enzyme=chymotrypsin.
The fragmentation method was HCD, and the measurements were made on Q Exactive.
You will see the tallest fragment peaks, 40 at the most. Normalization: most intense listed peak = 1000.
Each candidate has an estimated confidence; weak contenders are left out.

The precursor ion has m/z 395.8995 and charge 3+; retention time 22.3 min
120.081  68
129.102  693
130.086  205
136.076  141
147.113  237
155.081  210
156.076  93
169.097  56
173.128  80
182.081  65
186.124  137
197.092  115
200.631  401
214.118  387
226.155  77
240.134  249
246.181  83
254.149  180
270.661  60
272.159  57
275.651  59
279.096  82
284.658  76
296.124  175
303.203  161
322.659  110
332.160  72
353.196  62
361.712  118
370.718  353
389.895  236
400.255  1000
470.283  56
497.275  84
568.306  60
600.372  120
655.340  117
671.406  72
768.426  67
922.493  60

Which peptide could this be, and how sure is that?
EKEKASLPGVK (99%)

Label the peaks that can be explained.
147.113 (y1), 246.181 (y2), 303.203 (y3), 400.255 (y4), 200.631 (y4(2+)), 600.372 (y6), 671.406 (y7), 129.102 (y1-H2O), 130.086 (y1-NH3), 240.134 (b2-H2O), 497.275 (b4-H2O), 568.306 (b5-H2O), 284.658 (b5-H2O(2+)), 655.340 (b6-H2O), 768.426 (b7-H2O), 922.493 (b9-H2O), 389.895 (p-H2O(3+)), 155.081 (int. PG), 254.149 (int. PGV), 272.159 (int. ASL)

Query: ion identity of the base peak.
That peak, m/z 400.255, is y4: the last 4 residues (PGVK), charge 1+.